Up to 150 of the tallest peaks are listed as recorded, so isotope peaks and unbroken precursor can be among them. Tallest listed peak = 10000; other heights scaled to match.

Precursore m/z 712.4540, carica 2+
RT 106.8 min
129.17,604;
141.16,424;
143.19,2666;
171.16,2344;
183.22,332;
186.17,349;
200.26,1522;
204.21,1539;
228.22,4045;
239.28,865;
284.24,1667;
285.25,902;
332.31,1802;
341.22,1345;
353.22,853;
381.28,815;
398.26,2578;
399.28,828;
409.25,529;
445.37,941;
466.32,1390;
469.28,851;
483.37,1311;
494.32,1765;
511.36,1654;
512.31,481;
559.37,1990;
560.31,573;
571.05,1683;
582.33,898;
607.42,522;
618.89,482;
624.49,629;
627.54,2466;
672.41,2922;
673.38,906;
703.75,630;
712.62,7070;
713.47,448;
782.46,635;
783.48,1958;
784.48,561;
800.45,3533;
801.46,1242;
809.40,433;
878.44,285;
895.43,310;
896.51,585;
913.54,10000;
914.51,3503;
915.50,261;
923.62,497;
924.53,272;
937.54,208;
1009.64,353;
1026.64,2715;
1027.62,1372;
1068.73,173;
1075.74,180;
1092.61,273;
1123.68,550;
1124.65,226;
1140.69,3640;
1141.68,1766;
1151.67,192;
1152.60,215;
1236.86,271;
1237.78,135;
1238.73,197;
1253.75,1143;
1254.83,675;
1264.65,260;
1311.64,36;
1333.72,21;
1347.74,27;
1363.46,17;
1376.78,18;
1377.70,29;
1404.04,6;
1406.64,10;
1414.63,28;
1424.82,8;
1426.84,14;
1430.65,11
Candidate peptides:
1. GILNILQLNLKK(+57.02), probability 40%
2. GILNILQLNLK(+57.02)K, probability 35%
The doubt is over which residue is modified.
Assigned peaks (best match): 143.19: a2, 171.16: b2, 186.17: y1-H2O, 204.21: y1, 284.24: b3, 332.31: y2, 381.28: b4-NH3, 398.26: b4, 399.28: b4 M+1, 445.37: y3, 483.37: a5, 494.32: b5-NH3, 511.36: b5, 512.31: b5 M+1, 559.37: y4, 560.31: y4 M+1, 571.05: y9 2+, 607.42: b6-NH3, 624.49: b6, 627.54: y10 2+, 672.41: y5, 673.38: y5 M+1, 782.46: y6-H2O, 783.48: y6-NH3, 784.48: y6-NH3 M+1, 800.45: y6, 801.46: y6 M+1, 896.51: y7-NH3, 913.54: y7, 914.51: y7 M+1, 1009.64: y8-NH3, 1026.64: y8, 1027.62: y8 M+1, 1092.61: b10, 1123.68: y9-NH3, 1124.65: y9-NH3 M+1, 1140.69: y9, 1141.68: y9 M+1, 1236.86: y10-NH3, 1237.78: y10-NH3 M+1, 1253.75: y10, 1254.83: y10 M+1

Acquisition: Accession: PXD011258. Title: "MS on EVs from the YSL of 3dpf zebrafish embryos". The analysed material came from Danio rerio. Experimental condition: material: extracellular vesicles. Digestion protease: trypsin. Acquisition details: instrument LTQ Orbitrap, fragmentation HCD. Fragment m/z values are accurate only to about 0.5.